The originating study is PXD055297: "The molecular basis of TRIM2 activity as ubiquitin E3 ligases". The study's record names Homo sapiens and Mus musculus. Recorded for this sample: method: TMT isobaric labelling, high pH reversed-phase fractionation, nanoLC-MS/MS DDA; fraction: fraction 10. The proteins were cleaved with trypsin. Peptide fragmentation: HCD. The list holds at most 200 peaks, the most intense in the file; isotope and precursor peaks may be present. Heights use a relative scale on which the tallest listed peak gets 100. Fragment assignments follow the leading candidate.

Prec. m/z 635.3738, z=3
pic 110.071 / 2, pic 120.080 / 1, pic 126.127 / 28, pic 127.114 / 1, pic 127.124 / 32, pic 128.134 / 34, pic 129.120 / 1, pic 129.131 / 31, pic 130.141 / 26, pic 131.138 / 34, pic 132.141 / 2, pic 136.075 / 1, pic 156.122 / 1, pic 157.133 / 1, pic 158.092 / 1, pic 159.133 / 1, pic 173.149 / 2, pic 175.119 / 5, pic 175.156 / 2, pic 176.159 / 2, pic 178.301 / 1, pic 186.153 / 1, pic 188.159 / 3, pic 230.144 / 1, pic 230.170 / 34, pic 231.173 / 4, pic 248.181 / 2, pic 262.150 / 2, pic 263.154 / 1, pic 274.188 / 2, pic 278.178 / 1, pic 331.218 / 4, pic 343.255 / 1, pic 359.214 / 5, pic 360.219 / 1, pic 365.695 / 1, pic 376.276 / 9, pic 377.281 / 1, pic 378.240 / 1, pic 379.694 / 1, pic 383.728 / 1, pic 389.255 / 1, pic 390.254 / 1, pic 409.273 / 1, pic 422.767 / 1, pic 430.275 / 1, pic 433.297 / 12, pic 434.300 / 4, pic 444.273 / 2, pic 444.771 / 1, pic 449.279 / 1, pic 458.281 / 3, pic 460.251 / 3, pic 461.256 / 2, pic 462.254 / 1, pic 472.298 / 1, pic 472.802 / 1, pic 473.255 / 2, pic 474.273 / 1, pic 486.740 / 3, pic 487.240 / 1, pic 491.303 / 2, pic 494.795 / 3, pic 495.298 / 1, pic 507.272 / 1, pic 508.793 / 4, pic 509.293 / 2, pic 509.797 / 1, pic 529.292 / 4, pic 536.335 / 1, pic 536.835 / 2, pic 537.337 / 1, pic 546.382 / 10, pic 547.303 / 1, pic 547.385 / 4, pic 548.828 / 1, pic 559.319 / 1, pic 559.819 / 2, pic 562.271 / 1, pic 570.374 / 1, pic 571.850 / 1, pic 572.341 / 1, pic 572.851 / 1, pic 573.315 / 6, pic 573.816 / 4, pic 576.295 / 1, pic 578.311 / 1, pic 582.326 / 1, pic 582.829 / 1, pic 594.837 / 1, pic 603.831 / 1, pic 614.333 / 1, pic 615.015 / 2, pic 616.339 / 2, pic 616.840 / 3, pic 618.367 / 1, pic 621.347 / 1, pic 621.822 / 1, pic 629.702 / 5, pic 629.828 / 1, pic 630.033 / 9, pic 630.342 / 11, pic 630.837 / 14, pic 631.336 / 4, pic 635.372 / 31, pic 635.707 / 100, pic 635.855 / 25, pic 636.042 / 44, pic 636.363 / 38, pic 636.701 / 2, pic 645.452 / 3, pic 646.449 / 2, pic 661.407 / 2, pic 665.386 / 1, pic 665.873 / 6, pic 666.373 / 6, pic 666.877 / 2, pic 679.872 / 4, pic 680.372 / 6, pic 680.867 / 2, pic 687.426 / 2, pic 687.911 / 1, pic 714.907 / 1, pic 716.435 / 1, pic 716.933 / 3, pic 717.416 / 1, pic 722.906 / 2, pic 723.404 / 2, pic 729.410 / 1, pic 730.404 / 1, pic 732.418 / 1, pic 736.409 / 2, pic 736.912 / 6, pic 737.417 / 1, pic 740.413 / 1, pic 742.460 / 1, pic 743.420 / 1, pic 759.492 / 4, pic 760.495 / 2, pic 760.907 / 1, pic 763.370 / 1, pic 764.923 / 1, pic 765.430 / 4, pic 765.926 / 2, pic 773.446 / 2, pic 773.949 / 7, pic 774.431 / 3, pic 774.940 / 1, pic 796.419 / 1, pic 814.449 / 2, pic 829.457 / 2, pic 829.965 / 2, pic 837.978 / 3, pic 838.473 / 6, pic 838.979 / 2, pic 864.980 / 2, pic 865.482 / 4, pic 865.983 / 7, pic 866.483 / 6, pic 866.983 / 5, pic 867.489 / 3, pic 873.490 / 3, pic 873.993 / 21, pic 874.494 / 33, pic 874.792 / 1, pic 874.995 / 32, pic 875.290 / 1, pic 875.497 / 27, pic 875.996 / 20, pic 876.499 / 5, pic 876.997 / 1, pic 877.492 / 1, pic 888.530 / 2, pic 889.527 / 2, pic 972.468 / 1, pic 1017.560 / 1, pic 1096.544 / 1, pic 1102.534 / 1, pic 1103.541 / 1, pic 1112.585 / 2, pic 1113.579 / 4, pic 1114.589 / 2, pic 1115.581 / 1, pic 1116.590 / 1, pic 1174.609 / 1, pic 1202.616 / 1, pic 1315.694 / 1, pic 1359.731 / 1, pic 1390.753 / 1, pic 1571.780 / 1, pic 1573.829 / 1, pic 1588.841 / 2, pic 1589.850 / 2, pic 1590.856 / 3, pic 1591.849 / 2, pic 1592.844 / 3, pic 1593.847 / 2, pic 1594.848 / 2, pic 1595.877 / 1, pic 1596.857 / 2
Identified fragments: y1 376.276; y2 433.297; y3 546.382; y4 645.452; y5 759.492; y6 888.530; y8++ 687.911; y9++ 716.435; y10++ 773.446; b1 359.214; b2 473.255; b4++ 444.273; b5++ 508.793; b6++ 573.315; b7++ 630.342; b8++ 679.872; b9++ 736.409; b10++ 764.923; y5-NH3 742.460; b7-NH3++ 621.822; a1 331.218; precursor-NH3+++ 629.702; precursor+++ 635.372; cleaved tag 230.170; reporter 126.127; reporter 127.124; reporter 128.134; reporter 129.131; reporter 130.141; reporter 131.138; reporter isotope 132.141; cleaved tag isotope 231.173; b1 isotope 360.219; y1 isotope 377.281; y2 isotope 434.300; b4++ isotope 444.771; b5++ isotope 509.293; b5++ 2nd isotope 509.797; y3 isotope 547.385; b6++ isotope 573.816; precursor-NH3+++ isotope 630.033; y5 isotope 760.495; y6 isotope 889.527
Proposed sequence: (+229.16)-ENGK(+229.16)EENVLGK(+229.16) (99%)
Mods: a TMT 6/10/11-plex tag on the N-terminus, a TMT 6/10/11-plex tag on K4 and a TMT 6/10/11-plex tag on K11 | Calculated mass: 1903.0983 Da | Error: +0.7 ppm | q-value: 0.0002 | Source protein: Tyrosine-protein kinase BAZ1B (Baz1b, Q9Z277) | Residues: 808-818 | Protein's organism: Mus musculus | Neutral mass: 1903.100 Da | Order not fixed by the main ion series: none